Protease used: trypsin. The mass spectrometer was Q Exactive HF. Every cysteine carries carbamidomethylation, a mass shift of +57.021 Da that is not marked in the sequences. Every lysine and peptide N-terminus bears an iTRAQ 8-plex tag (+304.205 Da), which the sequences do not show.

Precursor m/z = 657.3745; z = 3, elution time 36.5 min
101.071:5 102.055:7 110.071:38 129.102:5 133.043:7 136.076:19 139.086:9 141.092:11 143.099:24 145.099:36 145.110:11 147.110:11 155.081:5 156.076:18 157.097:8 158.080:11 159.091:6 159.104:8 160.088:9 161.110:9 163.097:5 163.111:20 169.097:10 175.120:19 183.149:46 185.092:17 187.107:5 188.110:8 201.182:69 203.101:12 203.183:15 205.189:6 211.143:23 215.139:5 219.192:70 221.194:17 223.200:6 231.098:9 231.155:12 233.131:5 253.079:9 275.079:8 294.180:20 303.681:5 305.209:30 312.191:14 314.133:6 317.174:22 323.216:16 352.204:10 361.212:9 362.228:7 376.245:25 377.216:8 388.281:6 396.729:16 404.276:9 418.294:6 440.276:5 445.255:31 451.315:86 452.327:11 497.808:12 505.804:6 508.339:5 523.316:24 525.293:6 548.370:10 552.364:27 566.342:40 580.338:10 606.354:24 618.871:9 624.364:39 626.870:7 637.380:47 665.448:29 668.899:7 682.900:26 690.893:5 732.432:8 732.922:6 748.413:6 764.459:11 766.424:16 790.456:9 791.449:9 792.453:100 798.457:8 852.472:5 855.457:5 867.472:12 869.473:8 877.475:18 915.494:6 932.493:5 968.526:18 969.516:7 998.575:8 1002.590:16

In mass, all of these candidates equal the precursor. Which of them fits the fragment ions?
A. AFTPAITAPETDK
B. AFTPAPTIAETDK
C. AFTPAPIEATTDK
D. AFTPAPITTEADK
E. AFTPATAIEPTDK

The answer is D.

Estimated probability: 0.99
Peak identities: 792.45 is b5; 451.32 is y1; 637.38 is y3; 566.34 is y2; 624.36 is b3; 376.25 is b1; 606.35 is b3-H2O; 523.32 is b2; 294.18 is internal PIT-H2O; 968.53 is y6; 1002.59 is b7; 766.42 is y4; 312.19 is internal PIT; 867.47 is y5; 764.46 is a5; 102.06 is immonium E; 748.41 is y4-H2O